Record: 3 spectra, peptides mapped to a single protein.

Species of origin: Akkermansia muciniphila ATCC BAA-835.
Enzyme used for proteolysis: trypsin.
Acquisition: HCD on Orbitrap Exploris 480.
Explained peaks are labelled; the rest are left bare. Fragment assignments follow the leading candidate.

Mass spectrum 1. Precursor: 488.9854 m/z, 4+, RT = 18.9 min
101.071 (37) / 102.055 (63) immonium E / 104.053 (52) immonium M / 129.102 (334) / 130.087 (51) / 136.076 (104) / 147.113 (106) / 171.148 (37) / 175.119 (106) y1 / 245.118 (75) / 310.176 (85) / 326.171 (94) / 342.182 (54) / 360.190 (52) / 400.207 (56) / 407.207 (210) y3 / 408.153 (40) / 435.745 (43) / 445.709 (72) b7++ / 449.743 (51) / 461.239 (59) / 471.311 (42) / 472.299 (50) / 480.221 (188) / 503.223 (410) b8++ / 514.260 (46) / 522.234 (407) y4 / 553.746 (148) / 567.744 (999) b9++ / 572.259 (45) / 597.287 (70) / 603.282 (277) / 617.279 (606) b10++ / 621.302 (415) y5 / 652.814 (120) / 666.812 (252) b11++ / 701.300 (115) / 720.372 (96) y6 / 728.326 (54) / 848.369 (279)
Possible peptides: {"FREREGDDEVVVDTMR": "99%"}

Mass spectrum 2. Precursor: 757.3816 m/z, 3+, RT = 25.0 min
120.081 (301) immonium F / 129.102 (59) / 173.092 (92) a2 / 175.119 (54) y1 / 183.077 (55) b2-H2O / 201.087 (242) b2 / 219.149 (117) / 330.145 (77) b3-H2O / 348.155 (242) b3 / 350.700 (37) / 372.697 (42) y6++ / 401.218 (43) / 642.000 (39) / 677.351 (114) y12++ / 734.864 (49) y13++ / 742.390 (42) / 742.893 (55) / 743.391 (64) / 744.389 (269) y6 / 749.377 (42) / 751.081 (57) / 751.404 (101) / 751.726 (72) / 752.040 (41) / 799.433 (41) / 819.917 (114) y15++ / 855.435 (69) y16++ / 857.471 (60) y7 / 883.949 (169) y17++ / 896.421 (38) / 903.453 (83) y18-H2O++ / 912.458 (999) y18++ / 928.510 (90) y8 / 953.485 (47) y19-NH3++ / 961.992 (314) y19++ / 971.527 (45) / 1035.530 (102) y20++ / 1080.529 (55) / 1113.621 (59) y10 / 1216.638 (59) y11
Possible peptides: {"EAFVGGAGIDHCGKALPEETIR": "99%"}

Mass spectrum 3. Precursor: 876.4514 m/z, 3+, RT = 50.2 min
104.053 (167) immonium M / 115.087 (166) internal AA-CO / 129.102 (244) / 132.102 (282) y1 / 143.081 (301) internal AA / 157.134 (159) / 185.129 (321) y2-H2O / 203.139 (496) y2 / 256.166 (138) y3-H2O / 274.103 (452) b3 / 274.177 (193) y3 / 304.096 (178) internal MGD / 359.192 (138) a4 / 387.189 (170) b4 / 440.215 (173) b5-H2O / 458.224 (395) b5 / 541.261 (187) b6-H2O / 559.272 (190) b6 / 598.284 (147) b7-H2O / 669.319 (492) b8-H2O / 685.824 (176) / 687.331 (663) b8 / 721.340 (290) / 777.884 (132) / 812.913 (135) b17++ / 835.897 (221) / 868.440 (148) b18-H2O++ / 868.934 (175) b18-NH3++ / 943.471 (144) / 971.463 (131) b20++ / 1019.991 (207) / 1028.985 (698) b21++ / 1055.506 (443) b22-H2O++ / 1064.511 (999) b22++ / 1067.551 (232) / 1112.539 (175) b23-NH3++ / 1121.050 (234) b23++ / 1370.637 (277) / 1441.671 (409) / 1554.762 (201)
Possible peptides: {"TGDLATGAPGEIRVNTAEMGDAIIAAL": "99%"}

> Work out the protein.
3-isopropylmalate dehydrogenase (leuB, B2UQ84).

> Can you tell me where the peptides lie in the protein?
EAFVGGAGIDHCGKALPEETIR (43-64), FREREGDDEVVVDTMR (152-167), TGDLATGAPGEIRVNTAEMGDAIIAAL (343-369).

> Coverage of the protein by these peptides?
Of 369 residues, they cover 65 (18%).